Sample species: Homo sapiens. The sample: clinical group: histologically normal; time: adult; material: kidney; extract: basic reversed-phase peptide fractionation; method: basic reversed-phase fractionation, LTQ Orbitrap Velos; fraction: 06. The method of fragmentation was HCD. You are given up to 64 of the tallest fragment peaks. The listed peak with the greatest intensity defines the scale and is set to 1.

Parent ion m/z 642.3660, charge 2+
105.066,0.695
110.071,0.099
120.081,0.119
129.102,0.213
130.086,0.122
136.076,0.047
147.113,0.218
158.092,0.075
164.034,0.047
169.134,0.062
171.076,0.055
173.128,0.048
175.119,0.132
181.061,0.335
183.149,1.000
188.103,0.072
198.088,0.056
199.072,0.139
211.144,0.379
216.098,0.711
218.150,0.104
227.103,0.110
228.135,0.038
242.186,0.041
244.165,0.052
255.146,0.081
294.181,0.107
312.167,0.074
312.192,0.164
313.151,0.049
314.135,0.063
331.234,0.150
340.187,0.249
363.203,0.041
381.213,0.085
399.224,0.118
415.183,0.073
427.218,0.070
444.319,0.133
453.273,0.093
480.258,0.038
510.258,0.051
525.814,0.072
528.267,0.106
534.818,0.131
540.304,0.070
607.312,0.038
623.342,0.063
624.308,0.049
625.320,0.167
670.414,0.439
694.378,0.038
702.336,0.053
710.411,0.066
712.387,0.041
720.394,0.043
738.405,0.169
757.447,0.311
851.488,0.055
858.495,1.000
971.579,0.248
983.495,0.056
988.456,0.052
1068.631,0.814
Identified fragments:
ion	m/z
y1 +K	147.113
y2 +A	218.150
y3 +L	331.234
y4 +I	444.319
y6 +PE	670.414
y7 +S	757.447
y8 +T	858.495
y9 +I	971.579
y10 +P	1068.631
y10++	534.818
b2 +SQ	216.098
b3 +P	313.151
y1-H2O	129.102
y1-NH3	130.086
y10-H2O++	525.814
b2-H2O	198.088
b2-NH3	199.072
b5-NH3	510.258
a2	188.103
int(PI-CO)	183.149
int(PI)	211.144
int(PE)	227.103
int(PIT-H2O)	294.181
int(PIT)	312.192
int(SPE)	314.135
int(PEI)	340.187
int(PITS)	399.224
int(TSPE)	415.183
int(SPEI)	427.218
int(PEIL)	453.273
int(PITSPE)	625.320
Best candidate: SQPITSPEILAK [99%]
Mods: none
Elemental formula: C57H98N14O19
Error: +3.3 ppm